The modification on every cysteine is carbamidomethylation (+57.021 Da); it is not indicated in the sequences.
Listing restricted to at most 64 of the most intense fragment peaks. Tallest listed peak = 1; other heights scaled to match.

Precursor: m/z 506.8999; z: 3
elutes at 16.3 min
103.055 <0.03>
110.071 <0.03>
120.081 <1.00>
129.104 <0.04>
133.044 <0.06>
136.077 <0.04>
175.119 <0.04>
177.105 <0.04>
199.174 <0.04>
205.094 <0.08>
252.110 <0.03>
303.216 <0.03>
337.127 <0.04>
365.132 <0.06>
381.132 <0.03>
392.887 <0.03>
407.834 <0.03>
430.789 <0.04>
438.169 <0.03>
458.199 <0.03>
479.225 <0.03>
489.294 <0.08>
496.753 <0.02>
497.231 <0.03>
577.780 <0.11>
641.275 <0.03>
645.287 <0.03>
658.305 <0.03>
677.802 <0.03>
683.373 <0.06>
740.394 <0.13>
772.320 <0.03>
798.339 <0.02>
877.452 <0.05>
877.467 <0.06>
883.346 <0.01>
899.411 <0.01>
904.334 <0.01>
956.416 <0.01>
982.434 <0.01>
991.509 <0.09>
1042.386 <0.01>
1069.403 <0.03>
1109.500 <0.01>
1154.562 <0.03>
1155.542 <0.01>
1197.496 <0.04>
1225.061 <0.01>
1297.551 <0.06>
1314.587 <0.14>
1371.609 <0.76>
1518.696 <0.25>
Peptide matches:
1. FGCYNHGGHWKR - 0.99
Elemental formula: C68H91N23O16S
Calculated mass: 1517.6735 Da
Precursor error: +2.9 ppm
Bonds covered: 10 of 11
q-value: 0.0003
Neutral mass: 1517.678 Da
Stretches of unproven order: G8-H9
Assigned peaks: 110.07 = immonium H, 120.08 = immonium F, 133.04 = immonium C(cam), 136.08 = immonium Y, 175.12 = y1, 177.11 = a2, 205.09 = b2, 252.11 = NH internal, 303.22 = y2, 337.13 = a3, 365.13 = b3, 438.17 = b8-H2O++, 489.29 = y3, 577.78 = y9++, 677.80 = y11-NH3++, 683.37 = y5, 740.39 = y6, 877.45 = y7, 991.51 = y8, 1154.56 = y9, 1297.55 = y10-NH3, 1314.59 = y10, 1371.61 = y11

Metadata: Material from Cucumis melo var. momordica was analysed. The sample: material: phloem sap extracellular vesicles. The proteins had been digested by trypsin. Mass spectrometer used: TripleTOF 5600.